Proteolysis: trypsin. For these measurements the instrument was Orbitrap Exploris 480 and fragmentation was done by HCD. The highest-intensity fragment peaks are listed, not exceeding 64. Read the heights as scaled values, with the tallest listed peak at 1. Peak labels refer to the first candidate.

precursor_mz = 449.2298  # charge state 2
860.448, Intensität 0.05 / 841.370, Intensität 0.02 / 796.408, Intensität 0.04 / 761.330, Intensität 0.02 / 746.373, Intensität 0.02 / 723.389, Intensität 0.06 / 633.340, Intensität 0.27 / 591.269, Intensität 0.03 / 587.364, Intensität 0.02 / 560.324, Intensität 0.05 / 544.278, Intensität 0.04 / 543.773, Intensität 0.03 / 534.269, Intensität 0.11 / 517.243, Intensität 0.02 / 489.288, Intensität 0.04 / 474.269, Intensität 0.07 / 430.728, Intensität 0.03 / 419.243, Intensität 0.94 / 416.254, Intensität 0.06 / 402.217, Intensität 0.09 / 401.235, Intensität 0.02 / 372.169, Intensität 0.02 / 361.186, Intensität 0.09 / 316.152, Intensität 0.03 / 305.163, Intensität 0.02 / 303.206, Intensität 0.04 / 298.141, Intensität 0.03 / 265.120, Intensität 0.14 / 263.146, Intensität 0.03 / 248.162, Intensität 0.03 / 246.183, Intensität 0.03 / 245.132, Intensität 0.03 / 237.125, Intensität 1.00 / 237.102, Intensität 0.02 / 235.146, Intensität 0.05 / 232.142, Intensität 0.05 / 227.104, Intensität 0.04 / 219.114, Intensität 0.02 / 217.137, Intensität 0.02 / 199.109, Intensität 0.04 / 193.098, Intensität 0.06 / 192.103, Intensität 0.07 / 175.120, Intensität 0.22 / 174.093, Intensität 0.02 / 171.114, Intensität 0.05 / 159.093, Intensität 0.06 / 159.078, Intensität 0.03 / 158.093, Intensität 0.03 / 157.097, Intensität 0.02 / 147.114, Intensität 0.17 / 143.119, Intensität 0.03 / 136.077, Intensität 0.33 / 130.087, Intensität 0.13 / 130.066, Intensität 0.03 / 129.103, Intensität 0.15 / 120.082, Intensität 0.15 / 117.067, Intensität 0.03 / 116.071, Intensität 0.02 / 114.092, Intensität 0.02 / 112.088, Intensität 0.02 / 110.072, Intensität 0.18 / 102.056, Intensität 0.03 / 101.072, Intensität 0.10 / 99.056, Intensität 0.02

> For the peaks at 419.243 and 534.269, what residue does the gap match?
Observed 115.026, residue mass 115.027, matched to aspartate (D).

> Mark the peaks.
237.125: a2; 419.243: y3; 136.077: immonium Y; 633.340: y5; 175.120: y1; 120.082: immonium F; 265.120: b2; 534.269: y4; 402.217: y3-NH3; 796.408: y6; 158.093: y1-NH3; 245.132: int PF; 217.137: int PF-CO; 401.235: y3-H2O; 112.088: immonium R-NH3; 305.163: y2-NH3; 517.243: y4-NH3

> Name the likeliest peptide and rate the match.
1) TYVDPFR (prob. 0.99)